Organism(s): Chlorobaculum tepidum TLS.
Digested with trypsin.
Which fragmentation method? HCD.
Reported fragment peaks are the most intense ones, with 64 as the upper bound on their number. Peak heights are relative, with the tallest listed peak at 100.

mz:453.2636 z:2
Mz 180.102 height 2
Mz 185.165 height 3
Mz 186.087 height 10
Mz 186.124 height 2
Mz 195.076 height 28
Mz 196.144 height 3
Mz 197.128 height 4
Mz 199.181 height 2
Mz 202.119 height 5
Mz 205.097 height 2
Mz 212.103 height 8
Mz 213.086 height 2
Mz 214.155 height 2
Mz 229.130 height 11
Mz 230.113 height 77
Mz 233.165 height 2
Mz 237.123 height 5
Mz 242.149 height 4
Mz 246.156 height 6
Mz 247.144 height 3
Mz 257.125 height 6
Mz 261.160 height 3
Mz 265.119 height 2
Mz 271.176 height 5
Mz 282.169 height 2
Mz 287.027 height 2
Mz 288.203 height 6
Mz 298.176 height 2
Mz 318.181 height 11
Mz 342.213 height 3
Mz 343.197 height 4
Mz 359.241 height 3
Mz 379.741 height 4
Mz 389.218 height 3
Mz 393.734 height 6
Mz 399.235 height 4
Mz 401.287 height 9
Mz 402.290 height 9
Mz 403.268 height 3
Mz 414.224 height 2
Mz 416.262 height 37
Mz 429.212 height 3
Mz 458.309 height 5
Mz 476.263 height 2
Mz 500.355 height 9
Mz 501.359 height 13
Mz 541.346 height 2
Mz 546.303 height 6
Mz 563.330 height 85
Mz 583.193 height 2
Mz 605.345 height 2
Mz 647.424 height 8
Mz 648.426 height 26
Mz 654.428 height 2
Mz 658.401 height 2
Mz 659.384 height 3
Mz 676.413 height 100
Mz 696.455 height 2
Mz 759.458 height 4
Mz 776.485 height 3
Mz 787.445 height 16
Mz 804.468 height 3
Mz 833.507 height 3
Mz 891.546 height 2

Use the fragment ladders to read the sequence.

Converting the precursor at m/z 453.2636 (2+) to neutral mass gives 904.513 Da.

y-ion ladder, read starting at the C-terminus, from H2O plus a proton (19.018):
y2 246.156: +227.138 = a gap, perhaps A + R, or L/I + N, or Q + V
y3 359.241: +113.085 = L/I
y4 416.262: +57.021 = G
y5 563.330: +147.068 = F
y6 676.413: +113.083 = L/I
y7 804.468: +128.055 = Q
The last y ion falls 101.05 short of MH+, which corresponds to T

Stepping through the b ions from the N-terminus, beginning from a proton (1.007):
b2 230.113: +229.106 = a gap, perhaps Q + T
b3 343.197: +113.084 = L/I

Sequence with mass gaps: TQLFGL[227.138]. I and L are not distinguished.

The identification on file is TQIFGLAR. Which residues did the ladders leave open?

227.138: AR, 227.138 by calculation
Peptide mass: 904.513 Da (calculated).

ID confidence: very strong, 99%
Ion assignments:
| m/z | ion |
|---|---|
| 246.156 | y2 |
| 359.241 | y3 |
| 416.262 | y4 |
| 563.330 | y5 |
| 282.169 | y5²⁺ |
| 676.413 | y6 |
| 804.468 | y7 |
| 230.113 | b2 |
| 343.197 | b3 |
| 229.130 | y2-NH3 |
| 342.213 | y3-NH3 |
| 399.235 | y4-NH3 |
| 546.303 | y5-NH3 |
| 659.384 | y6-NH3 |
| 787.445 | y7-NH3 |
| 212.103 | b2-H2O |
| 213.086 | b2-NH3 |
| 202.119 | a2 |
| 205.097 | int. FG |
| 214.155 | int. QI-CO |
| 233.165 | int. IF-CO |
| 242.149 | int. QI |
| 261.160 | int. IF |
| 318.181 | int. IFG |
| 389.218 | int. QIF |
Apparently also in the isolation window: AGQFVIIR/2 at m/z 452.27, with b3 257.125, y2 288.203, y3 401.287, y4 500.355, y5 647.424